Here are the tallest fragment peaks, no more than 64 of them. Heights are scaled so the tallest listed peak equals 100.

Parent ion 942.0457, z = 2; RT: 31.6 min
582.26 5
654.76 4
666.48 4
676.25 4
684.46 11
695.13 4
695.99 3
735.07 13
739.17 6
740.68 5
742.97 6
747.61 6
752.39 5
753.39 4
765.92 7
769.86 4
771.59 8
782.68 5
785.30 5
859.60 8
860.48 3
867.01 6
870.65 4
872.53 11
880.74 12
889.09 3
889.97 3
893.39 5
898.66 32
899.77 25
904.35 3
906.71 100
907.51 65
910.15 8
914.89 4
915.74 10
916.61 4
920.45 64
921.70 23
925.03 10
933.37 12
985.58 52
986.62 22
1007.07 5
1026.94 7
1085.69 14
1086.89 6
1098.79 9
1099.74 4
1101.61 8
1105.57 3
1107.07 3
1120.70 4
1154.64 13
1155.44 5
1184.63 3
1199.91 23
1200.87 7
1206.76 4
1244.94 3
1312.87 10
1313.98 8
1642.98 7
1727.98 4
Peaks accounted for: y8 (676.25), y11 +PVI (985.58), y12 +I (1098.79), y13 +T (1199.91), y14 +L (1312.87), b6 (684.46), b8 +TI (898.66), y9-H2O (771.59), b6-H2O (666.48), b8-H2O (880.74), p-H2O 2+ (933.37), y11 M+1 (986.62), y12 M+1 (1099.74), y13 M+1 (1200.87), y14 M+1 (1313.98)
Assignment: KLSEILTIPVIASGGAGEK
Probability: 90%
Next best: none
Error: -0.4 ppm; Explained intensity: 29%; Backbone bonds with an ion: 5 of 18; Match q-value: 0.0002; Protein match: Imidazole glycerol phosphate synthase subunit HisF (hisF, A0ABT5US63); Protein positions: 190-208; Stretches of unproven order: K1-I5, P9-I11, A12-K19

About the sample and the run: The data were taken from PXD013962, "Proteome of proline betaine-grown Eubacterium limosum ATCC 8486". Sample organism: Eubacterium limosum. Conditions of this sample: strain: ATCC 8486; material: cells; medium: defined medium with 50 mM proline betaine; treatment: growth substrate proline betaine. Cleaved with trypsin. Data acquired on Orbitrap Fusion. Fragment m/z values are accurate only to about 0.5.